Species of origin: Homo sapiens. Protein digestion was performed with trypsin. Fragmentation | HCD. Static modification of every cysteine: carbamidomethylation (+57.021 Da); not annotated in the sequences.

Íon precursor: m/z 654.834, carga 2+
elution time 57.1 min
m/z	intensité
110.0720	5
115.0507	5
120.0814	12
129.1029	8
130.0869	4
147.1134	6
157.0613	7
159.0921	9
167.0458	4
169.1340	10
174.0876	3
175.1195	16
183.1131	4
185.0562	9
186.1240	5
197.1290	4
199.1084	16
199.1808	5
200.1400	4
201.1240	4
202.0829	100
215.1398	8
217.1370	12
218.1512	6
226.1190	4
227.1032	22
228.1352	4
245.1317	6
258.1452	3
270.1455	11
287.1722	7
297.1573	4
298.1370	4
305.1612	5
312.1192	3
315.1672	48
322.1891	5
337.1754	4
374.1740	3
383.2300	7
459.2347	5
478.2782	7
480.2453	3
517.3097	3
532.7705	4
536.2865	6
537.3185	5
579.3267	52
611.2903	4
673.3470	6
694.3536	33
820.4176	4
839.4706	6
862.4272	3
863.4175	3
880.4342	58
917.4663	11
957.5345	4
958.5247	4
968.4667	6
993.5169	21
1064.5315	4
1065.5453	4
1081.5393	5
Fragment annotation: 202.0829 -> b2; 880.4342 -> y7; 579.3267 -> y5; 315.1672 -> b3; 694.3536 -> y6; 993.5169 -> y8; 175.1195 -> y1; 120.0814 -> immonium F; 185.0562 -> b2-NH3; 159.0921 -> immonium W; 287.1722 -> a3; 478.2782 -> y4; 305.1612 -> y2-NH3; 322.1891 -> y2; 228.1352 -> internal NL; 298.1370 -> b3-NH3; 297.1573 -> b3-H2O; 200.1400 -> internal NL-CO; 862.4272 -> y7-H2O; 174.0876 -> a2; 258.1452 -> internal TGV
Proposed peptides:
1. SNLLWDTGVFR selected as M+1: 90%
Formula: C60H90N16O17; Theoretical neutral mass: 1306.6670 Da; Share of listed intensity explained: 61%; Cleavages seen: 8 of 10; Precursor neutral mass: 1307.653 Da (M+1 peak)